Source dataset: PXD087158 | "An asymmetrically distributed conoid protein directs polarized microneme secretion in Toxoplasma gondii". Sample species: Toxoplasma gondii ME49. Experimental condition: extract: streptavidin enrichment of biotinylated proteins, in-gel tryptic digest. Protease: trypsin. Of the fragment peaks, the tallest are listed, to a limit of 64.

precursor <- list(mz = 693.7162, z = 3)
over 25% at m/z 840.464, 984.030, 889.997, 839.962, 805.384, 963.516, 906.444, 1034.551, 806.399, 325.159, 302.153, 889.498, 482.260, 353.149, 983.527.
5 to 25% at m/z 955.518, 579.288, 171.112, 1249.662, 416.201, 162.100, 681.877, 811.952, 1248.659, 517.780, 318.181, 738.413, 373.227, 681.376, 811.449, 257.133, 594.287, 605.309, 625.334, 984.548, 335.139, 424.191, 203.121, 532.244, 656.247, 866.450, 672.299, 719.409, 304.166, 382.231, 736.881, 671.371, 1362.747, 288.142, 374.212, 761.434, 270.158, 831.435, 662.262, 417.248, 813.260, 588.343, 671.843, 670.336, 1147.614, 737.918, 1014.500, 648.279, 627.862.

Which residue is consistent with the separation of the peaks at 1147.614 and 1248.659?
Delta = 101.045; match: threonine (T) (residue mass 101.048).

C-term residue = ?
R, that is, arginine.

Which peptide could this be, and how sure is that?
1. IGMVGFLITLKTPEYPSGR: 99%

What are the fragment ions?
[(579.29, "y5"), (805.38, "y7"), (1147.61, "y10"), (1248.66, "y11"), (681.38, "y12++"), (737.92, "y13++"), (811.45, "y14++"), (839.96, "y15++"), (889.50, "y16++"), (983.53, "y18++"), (171.11, "b2"), (302.15, "b3"), (605.31, "b6"), (304.17, "int(VGF)"), (318.18, "int(GFL)"), (417.25, "int(VGFL)"), (681.88, "y12++ isotope"), (811.95, "y14++ isotope"), (840.46, "y15++ isotope"), (890.00, "y16++ isotope"), (1249.66, "y11 isotope")]

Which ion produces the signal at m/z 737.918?
The ion observed at m/z 737.918 is y13++. It represents the last 13 residues (LITLKTPEYPSGR), charge 2+.

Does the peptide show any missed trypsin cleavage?
The count is 1, after K11.